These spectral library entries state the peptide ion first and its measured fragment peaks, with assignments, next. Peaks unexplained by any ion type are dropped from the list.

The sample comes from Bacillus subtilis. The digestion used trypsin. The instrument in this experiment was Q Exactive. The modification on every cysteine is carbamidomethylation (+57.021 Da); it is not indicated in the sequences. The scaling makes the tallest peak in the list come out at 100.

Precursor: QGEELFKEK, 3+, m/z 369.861
101.072/10 <a1>
102.055/47 <imm. E>
120.081/82 <imm. F>
129.102/100 <y1-H2O>
130.086/22 <y1-NH3>
147.113/25 <y1>
159.076/15 <int(GE-CO)>
168.077/10 <b2-H2O>
169.061/25 <b2-NH3>
187.071/20 <int(GE)>
258.144/25 <y2-H2O>
276.159/39 <y2>
297.121/11 <b3-H2O>
298.104/16 <b3-NH3>
332.704/17 <y5++>
363.855/29 <precursor-H2O+++>
386.235/7 <y3-H2O>
388.222/32 <y6-H2O++>
397.228/6 <y6++>
404.251/35 <y3>
426.159/40 <b4-H2O>
427.143/15 <b4-NH3>
452.743/22 <y7-H2O++>
481.247/9 <y8-H2O++>
490.263/13 <y8++>
533.308/6 <y4-H2O>
539.245/14 <b5-H2O>
551.322/57 <y4>
664.407/15 <y5>
686.312/6 <b6-H2O>
775.430/6 <y6-H2O>
793.440/10 <y6>
Chance of being right: 99%

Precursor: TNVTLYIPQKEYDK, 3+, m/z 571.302
102.055/11 <imm. E>
129.102/61 <y1-H2O>
130.086/28 <y1-NH3>
136.075/69 <imm. Y>
147.113/36 <y1>
198.087/5 <b2-H2O>
199.069/10 <b2-NH3>
216.096/76 <b2>
416.213/6 <b4>
454.226/34 <y7++>
554.244/18 <y4>
592.300/5 <y9++>
648.845/11 <y10++>
682.337/12 <y5>
699.370/13 <y11++>
748.889/7 <y12++>
761.348/5 <int(PQKEYD)>
907.447/100 <y7>
1020.536/13 <y8>
Chance of being right: 99%